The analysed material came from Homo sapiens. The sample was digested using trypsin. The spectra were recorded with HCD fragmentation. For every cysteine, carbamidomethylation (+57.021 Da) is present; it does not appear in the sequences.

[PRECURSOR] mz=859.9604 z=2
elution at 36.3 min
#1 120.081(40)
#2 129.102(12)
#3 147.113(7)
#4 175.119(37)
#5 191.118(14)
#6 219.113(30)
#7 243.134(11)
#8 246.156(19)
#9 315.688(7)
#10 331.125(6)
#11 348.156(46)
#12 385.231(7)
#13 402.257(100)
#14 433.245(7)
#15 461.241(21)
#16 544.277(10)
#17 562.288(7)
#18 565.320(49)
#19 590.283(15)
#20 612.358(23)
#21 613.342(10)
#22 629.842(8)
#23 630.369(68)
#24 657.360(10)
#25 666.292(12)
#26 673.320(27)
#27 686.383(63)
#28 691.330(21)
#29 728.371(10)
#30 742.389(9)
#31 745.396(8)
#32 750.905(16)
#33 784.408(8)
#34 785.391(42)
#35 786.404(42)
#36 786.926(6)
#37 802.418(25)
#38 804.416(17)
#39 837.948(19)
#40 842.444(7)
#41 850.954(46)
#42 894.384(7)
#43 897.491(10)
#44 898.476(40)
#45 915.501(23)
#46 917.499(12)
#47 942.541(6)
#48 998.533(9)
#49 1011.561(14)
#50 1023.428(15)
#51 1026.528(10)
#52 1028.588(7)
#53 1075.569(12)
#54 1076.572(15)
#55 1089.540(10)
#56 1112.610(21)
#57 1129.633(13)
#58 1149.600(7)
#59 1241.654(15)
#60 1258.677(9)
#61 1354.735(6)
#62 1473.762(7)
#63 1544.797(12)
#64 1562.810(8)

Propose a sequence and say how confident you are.
FAELETILGDIDRAR [confident]

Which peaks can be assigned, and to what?
120.08 (imm F); 175.12 (y1); 191.12 (a2); 219.11 (b2); 243.13 (int. EL); 246.16 (y2); 348.16 (b3); 385.23 (y3-NH3); 402.26 (y3); 433.25 (a4); 461.24 (b4); 562.29 (a5); 565.32 (y10++); 590.28 (b5); 612.36 (y5-H2O); 613.34 (y5-NH3); 629.84 (y11++); 630.37 (y5); 673.32 (b6-H2O); 686.38 (y12++); 691.33 (b6); 728.37 (y6-NH3); 742.39 (y13-NH3++); 745.40 (y6); 750.91 (y13++); 784.41 (y7-H2O); 785.39 (y7-NH3); 786.40 (b7-H2O); 802.42 (y7); 804.42 (b7); 850.95 (parent-H2O++); 897.49 (y8-H2O); 898.48 (y8-NH3); 915.50 (y8); 917.50 (b8); 1011.56 (y9-NH3); 1028.59 (y9); 1089.54 (b10); 1112.61 (y10-NH3); 1129.63 (y10); 1241.65 (y11-NH3); 1258.68 (y11); 1354.74 (y12-NH3); 1473.76 (b13); 1544.80 (b14)